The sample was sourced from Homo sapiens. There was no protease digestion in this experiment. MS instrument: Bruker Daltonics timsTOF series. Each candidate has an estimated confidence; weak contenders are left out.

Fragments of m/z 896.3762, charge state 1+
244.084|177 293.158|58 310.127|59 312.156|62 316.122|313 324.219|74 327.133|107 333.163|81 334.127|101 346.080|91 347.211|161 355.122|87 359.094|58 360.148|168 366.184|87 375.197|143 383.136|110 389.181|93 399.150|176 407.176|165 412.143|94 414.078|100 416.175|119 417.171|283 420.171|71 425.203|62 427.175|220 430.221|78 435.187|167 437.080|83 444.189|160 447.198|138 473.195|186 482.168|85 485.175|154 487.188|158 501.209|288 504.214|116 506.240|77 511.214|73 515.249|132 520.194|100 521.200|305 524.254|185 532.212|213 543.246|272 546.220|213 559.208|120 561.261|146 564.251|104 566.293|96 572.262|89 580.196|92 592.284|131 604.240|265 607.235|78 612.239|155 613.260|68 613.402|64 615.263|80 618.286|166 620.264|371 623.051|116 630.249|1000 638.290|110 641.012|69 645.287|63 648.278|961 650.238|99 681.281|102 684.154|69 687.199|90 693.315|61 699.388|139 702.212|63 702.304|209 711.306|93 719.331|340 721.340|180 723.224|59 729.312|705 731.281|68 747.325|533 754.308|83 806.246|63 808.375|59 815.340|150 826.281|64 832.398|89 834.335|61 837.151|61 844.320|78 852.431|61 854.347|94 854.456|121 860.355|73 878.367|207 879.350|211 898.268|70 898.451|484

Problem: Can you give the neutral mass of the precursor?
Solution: 895.369 Da; that is (m/z − 1.00728) times 1.

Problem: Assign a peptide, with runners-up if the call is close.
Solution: GEGEFGAVM (prob. 99%)

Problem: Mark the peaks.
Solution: 630.25 (b7-H2O), 648.28 (b7), 729.31 (b8-H2O), 747.33 (b8), 620.26 (a7), 719.33 (a8), 879.35 (prec-NH3), 878.37 (prec-H2O), 524.25 (y5), 244.08 (b3), 375.20 (int. FGAV), 559.21 (b6-H2O), 520.19 (b5), 355.12 (b4-H2O)

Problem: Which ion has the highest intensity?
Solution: m/z 630.249 corresponds to b7-H2O, i.e. the first 7 residues (GEGEFGA), charge 1+ after loss of water.

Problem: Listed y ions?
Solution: y5.

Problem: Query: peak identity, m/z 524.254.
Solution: m/z: 524.254 | Ion: y5 | Description: the last 5 residues (FGAVM), charge 1+